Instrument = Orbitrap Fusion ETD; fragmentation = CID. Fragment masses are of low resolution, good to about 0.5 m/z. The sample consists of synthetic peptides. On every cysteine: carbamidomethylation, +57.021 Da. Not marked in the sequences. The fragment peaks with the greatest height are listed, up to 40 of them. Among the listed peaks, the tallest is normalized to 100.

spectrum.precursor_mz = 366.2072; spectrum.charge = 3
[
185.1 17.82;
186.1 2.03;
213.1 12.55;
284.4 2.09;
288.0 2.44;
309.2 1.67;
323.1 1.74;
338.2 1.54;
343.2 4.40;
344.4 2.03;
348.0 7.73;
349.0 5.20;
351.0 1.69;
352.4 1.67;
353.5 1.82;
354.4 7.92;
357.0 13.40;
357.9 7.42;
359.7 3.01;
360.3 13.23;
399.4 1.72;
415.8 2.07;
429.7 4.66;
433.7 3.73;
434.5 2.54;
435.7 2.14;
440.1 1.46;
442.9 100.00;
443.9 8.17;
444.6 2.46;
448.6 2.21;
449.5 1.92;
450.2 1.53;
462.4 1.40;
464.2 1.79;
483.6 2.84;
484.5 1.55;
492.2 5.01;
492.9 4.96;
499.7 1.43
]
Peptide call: LVSTESHPVK
Confidence: 0.99
Elemental formula: C48H81N13O16
Error: +6.7 ppm
Specificity: one end was not made by the enzyme
Order not fixed by the main ion series: L1-V2, S3-H7, P8-K10
What each peak is: 185.1 (a2), 213.1 (b2), 343.2 (y3), 360.3 (prec-H2O³⁺), 442.9 (y8²⁺)